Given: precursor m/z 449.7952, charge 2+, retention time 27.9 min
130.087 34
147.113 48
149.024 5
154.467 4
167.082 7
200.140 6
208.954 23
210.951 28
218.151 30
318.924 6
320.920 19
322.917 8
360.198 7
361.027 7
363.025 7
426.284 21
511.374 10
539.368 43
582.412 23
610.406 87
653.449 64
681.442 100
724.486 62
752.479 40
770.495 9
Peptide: [+57.0215]-RLVIAAAK
Probability: 70%
Alternative assignments: another sequence or form, 30%
Neutral mass: 897.576 Da
Annotated peaks:
mz,ion
130.087,y1-NH3
147.113,y1
200.140,y2-H2O
218.151,y2
426.284,b3
511.374,a4
539.368,b4
582.412,a5
610.406,b5
653.449,a6
681.442,b6
724.486,a7
752.479,b7

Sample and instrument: Organism(s): Mus musculus. Sample conditions: material: soleus muscle fiber sarcoplasm, laser-microdissected; extract: tryptic digest. The protease here was trypsin. MS instrument: Q Exactive.